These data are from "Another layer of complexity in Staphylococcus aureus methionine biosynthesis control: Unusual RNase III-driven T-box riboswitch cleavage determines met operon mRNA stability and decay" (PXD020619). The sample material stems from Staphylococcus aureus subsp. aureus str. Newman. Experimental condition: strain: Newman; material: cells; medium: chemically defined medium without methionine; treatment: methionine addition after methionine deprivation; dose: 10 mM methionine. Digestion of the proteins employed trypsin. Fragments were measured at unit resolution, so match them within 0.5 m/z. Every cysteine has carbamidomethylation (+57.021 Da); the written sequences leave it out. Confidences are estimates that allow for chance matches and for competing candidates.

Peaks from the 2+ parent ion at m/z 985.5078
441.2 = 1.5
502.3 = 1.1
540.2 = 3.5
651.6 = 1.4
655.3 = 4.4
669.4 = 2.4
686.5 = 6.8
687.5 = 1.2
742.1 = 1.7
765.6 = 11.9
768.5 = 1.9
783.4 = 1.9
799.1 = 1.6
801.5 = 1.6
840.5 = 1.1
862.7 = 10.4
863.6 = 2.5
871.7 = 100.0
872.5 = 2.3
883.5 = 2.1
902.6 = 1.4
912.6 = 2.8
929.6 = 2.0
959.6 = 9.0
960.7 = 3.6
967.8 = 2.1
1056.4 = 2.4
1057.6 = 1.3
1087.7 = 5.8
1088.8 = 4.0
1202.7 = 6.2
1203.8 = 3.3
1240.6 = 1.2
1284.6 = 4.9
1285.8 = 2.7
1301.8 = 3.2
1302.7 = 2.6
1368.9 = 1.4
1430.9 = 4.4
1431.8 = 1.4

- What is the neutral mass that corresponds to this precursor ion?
  Neutral mass: 1969.001 Da; formula: (m/z − 1.00728) × 2.

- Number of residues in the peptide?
  18 amino acid residues.

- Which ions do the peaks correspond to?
  y16^2 (871.7), y14^2 (765.6), y16-H2O^2 (862.7), y9 (959.6), y6 (686.5), y11 (1202.7), y10 (1087.7), b12 (1284.6), y13 (1430.9), y10+i (1088.8), y9+i (960.7), y11+i (1203.8), y12 (1301.8), b17^2 (912.6), b12+i (1285.8), y12+i (1302.7), b6 (669.4), b8 (883.5), b7 (768.5), y13+i (1431.8), y8 (902.6), y6+i (687.5)

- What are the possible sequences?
  IDPDVEVDKGTDALQNLK
Posterior probability: 0.99
Other candidates: none found

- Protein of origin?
  Lipid II:glycine glycyltransferase (femX, P0C1Q0), residues 107 to 124 (shared; other genes: 2).